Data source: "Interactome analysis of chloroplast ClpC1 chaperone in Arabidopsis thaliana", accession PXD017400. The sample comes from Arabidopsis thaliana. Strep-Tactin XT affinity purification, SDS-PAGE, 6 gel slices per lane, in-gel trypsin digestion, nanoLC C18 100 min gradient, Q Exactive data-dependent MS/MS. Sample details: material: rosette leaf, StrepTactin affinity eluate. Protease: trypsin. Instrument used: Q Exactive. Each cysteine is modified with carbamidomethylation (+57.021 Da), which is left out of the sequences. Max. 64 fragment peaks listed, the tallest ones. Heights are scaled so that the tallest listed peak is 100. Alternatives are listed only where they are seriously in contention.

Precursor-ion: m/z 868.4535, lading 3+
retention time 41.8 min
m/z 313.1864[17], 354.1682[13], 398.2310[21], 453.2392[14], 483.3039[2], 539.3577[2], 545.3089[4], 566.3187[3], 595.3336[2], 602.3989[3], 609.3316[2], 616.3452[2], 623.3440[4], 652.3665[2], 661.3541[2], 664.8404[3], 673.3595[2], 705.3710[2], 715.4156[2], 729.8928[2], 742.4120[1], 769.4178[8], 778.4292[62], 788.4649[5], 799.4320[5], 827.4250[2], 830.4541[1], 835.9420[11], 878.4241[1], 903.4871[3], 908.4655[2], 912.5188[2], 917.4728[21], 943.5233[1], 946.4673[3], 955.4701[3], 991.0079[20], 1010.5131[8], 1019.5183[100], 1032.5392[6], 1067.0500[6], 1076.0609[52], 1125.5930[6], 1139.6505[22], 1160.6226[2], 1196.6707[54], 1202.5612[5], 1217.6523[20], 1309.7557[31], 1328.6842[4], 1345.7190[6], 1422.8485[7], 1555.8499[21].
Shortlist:
1. [Gln->pyro-Glu]-QIEVLGFYDPLQGKEDADRVSLK: 0.99
Mods: cyclisation to pyroglutamate on the N-terminus
Theoretical neutral mass: 2602.3279 Da
Explained intensity: 68%
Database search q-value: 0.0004
Assigned peaks: 602.3989 (y5); 788.4649 (y7); 903.4871 (y8); 1032.5392 (y9); 1160.6226 (y10); 1217.6523 (y11); 609.3316 (y11++); 1345.7190 (y12); 673.3595 (y12++); 729.8928 (y13++); 1555.8499 (y14); 778.4292 (y14++); 835.9420 (y15++); 917.4728 (y16++); 991.0079 (y17++); 1019.5183 (y18++); 1076.0609 (y19++); 1125.5930 (y20++); 354.1682 (b3); 453.2392 (b4); 566.3187 (b5); 623.3440 (b6); 1328.6842 (y12-NH3); 664.8404 (y12-NH3++); 769.4178 (y14-H2O++); 827.4250 (y15-NH3++); 908.4655 (y16-H2O++); 1010.5131 (y18-H2O++); 1067.0500 (y19-H2O++)
Further peaks fit a co-eluting peptide: IAQIIGPVLDVAFPPGK, 2+, precursor 868.01. Ions: 313.1864 (b3); 539.3577 (b5); 545.3089 (y5); 616.3452 (y6); 715.4156 (y7); 943.5233 (y9); 1139.6505 (y11); 1196.6707 (y12); 1309.7557 (y13); 1422.8485 (y14)